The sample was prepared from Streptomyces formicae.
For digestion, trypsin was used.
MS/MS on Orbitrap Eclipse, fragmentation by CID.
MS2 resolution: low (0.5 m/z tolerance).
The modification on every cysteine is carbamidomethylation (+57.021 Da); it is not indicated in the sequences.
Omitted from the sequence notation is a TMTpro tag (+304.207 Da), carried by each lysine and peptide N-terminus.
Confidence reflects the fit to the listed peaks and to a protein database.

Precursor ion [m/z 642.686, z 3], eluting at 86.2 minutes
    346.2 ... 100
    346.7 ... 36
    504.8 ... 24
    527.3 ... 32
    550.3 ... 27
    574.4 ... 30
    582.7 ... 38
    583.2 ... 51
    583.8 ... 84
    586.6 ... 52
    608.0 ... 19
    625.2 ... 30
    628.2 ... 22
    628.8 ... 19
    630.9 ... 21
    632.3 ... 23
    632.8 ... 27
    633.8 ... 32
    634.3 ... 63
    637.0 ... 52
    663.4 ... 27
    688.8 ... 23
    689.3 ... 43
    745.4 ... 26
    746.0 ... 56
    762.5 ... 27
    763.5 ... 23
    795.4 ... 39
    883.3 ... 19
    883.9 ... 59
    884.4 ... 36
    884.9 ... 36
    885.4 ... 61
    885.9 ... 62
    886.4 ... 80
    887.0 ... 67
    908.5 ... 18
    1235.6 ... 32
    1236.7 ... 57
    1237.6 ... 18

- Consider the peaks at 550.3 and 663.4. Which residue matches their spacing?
  With a residue mass of 113.1, leucine or isoleucine (L/I) matches the gap of 113.1.

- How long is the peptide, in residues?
  Its length is 13 residues.

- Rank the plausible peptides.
  RDDGTWEVLLVYR (prob. 99%)

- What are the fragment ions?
  b3++ (346.2), y4 (550.3), b7++ (583.2), b8++ (632.3), precursor-H2O+++ (637.0), y5 (663.4), b9++ (689.3), b10++ (745.4), y6 (762.5), b11++ (795.4), y10 (1235.6)

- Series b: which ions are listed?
  b3, b7, b8, b9, b10 and b11.